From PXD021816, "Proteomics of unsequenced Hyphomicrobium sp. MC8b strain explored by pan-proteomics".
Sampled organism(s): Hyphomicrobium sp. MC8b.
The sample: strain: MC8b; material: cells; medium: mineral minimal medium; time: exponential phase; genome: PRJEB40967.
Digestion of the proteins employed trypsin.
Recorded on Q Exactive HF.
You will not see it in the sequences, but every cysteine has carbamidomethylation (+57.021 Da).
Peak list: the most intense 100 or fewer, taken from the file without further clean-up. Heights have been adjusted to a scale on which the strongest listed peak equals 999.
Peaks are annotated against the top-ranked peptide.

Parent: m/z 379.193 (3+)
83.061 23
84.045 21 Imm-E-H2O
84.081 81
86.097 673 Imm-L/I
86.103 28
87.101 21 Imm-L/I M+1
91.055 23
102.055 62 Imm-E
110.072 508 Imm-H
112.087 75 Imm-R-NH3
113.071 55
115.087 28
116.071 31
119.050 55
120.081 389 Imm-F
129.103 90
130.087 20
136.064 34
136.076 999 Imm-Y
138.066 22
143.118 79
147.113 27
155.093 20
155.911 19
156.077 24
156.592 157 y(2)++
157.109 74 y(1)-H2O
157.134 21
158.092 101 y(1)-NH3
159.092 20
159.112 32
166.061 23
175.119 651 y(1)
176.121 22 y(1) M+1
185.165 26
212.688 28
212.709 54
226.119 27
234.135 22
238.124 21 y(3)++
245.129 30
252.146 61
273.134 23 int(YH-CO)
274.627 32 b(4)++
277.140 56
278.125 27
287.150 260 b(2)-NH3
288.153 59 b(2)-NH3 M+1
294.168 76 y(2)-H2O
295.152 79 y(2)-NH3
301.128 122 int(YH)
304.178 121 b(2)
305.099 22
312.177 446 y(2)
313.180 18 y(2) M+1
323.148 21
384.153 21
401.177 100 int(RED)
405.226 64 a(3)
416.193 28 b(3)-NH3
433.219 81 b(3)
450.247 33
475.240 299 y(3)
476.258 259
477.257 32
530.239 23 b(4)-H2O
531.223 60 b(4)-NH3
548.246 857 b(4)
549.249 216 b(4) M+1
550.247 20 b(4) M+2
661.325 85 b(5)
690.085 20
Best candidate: FREDLYHR [0.99]
Elemental formula: C51H74N16O14
Theoretical neutral mass: 1134.5570 Da
Cleavages seen: 6 of 7
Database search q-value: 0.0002
Order not fixed by the main ion series: F1-R2